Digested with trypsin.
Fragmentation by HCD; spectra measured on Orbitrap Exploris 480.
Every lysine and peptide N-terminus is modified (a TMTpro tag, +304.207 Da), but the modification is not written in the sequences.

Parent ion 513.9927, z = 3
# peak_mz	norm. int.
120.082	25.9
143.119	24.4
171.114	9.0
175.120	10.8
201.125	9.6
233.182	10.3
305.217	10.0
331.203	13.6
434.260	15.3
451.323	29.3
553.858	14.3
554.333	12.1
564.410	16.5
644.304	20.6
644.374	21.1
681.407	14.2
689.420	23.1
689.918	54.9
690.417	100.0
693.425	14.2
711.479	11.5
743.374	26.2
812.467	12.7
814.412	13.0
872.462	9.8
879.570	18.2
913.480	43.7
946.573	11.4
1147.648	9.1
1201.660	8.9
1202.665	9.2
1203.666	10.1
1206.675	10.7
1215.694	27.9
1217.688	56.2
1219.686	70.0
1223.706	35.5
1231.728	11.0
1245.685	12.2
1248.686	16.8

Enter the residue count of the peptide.
The peptide has 8 residues.

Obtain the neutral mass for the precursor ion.
A neutral mass of 1538.956 Da follows from (m/z − 1.00728) × 3.

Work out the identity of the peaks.
Imm-F = 120.082, tag ion = 305.217, b(3)++ = 331.203, b(1) = 434.260, y(1) = 451.323, y(7)++ = 553.858, y(2) = 564.410, b(3)-NH3 = 644.374, y(3) = 711.479, b(5)-NH3 = 812.467, y(5) = 879.570

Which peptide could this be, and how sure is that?
EARPAFLK
Confidence in the match: 0.99
Other possibilities: none

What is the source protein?
Rho guanine nucleotide exchange factor 17 (Arhgef17, Q80U35), residues 1173 to 1180.

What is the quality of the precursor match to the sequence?
We calculate m/z 513.9883, so the error is +8.6 ppm.